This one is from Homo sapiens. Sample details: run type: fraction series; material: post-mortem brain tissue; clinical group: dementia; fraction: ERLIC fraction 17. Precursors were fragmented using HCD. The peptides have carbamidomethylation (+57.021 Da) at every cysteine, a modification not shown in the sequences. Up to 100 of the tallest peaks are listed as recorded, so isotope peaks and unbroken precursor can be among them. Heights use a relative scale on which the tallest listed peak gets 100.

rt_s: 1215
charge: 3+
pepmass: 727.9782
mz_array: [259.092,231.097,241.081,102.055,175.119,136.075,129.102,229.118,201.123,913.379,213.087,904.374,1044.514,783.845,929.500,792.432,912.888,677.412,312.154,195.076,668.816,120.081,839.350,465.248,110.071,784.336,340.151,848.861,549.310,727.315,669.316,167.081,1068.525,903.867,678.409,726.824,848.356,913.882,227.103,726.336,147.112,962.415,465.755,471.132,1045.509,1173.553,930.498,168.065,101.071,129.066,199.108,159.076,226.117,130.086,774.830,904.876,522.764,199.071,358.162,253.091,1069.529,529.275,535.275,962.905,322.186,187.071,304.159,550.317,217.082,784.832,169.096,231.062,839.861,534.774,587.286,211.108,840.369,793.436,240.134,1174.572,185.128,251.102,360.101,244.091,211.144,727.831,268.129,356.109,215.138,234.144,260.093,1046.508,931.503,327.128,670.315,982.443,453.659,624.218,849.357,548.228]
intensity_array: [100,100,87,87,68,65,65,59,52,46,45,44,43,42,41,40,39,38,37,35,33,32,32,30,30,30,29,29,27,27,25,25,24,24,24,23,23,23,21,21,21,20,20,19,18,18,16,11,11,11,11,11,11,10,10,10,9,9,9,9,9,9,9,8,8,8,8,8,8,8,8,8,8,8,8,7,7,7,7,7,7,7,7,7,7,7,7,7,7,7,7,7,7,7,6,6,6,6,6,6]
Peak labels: y1 +R at 175.119, y2 +F at 322.186, y4 +NL at 549.310, y5 +K at 677.412, y6 +D at 792.432, y7 +H at 929.500, y7(2+) at 465.248, y8 +N[Deamidated] at 1044.514, y8(2+) at 522.764, y9 +E at 1173.553, y9(2+) at 587.286, y10(2+) +Y at 668.816, y11(2+) +D at 726.336, y12(2+) +D at 783.845, y13(2+) +E at 848.356, y14(2+) +E at 912.888, y15(2+) +V at 962.415, b2 +EE at 259.092, b3 +V at 358.162, y12-H2O(2+) at 774.830, y13-H2O(2+) at 839.350, y14-H2O(2+) at 903.867, y14-NH3(2+) at 904.374, b2-H2O at 241.081, b3-H2O at 340.151, a1 at 102.055, a2 at 231.097, internal-EV-CO at 201.123, internal-EV-H2O at 211.108, internal-EV at 229.118, internal-DD at 231.062, internal-N[Deamidated]H at 253.091, internal-EDD at 360.101, imm(H) at 110.071, imm(F) at 120.081, imm(Y) at 136.075, b2+i at 260.093, y4+i at 550.317, y10(2+)+i at 669.316, y6+i at 793.436, y13(2+)+i at 848.861, y13(2+)+2i at 849.357, y14-NH3(2+)+i at 904.876, y7+i at 930.498, y7+2i at 931.503, y8+i at 1045.509, y8+2i at 1046.508
Candidate: EEVEEDDYEN[Deamidated]HDKNLFR [very high]
Modifications: deamidation on N10 | Calculated mass: 2180.9134 Da | Mass error: -0.3 ppm | Explained intensity: 65% | Backbone bonds with an ion: 14 of 16 | From protein: CaM kinase-like vesicle-associated protein (CAMKV, Q8NCB2) | Measured neutral mass: 2180.913 Da